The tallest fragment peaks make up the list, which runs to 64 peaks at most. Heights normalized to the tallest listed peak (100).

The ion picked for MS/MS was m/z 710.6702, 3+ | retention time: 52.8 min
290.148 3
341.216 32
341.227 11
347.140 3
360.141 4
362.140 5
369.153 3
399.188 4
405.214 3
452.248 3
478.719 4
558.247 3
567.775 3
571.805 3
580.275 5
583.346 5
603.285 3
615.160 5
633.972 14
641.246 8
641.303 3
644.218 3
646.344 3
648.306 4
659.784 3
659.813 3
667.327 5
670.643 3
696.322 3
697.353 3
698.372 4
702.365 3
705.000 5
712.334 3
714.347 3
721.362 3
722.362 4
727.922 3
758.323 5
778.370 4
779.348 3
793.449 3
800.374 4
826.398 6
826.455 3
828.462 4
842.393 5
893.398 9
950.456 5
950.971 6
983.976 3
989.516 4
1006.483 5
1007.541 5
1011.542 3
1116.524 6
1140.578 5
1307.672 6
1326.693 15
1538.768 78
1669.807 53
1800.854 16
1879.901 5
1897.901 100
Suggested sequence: MTPMMPDSVEANKDIEPPK
P(correct): 0.99
Not ruled out: none close
Modified residues: none
Mass error: +2.1 ppm
Bonds covered: 12 of 18
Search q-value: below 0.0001
Order taken from the database: M1-T2, S8-V9, A11-N12, I15-E16, P17-K19
Annotation:
290.148 3 ?
341.216 32 y3+
341.227 11 ?
347.140 3 ?
360.141 4 int PMM
362.140 5 ?
369.153 3 ?
399.188 4 int PDSV
405.214 3 ?
452.248 3 y4-H2O+
478.719 4 ?
558.247 3 ?
567.775 3 ?
571.805 3 ?
580.275 5 ?
583.346 5 y5+
603.285 3 ?
615.160 5 ?
633.972 14 ?
641.246 8 ?
641.303 3 ?
644.218 3 ?
646.344 3 ?
648.306 4 ?
659.784 3 ?
659.813 3 ?
667.327 5 ?
670.643 3 ?
696.322 3 ?
697.353 3 ?
698.372 4 y6+
702.365 3 ?
705.000 5 parent-NH3+++
712.334 3 ?
714.347 3 ?
721.362 3 y13++
722.362 4 ?
727.922 3 ?
758.323 5 ?
778.370 4 ?
779.348 3 ?
793.449 3 ?
800.374 4 ?
826.398 6 y15-H2O++
826.455 3 y7+
828.462 4 ?
842.393 5 ?
893.398 9 ?
950.456 5 ?
950.971 6 ?
983.976 3 ?
989.516 4 ?
1006.483 5 ?
1007.541 5 ?
1011.542 3 y9+
1116.524 6 ?
1140.578 5 y10+
1307.672 6 ?
1326.693 15 y12+
1538.768 78 y14+
1669.807 53 y15+
1800.854 16 y16+
1879.901 5 y17-H2O+
1897.901 100 y17+

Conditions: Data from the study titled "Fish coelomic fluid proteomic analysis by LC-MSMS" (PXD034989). The peptides come from proteins digested with trypsin. Spectra were acquired on timsTOF Pro.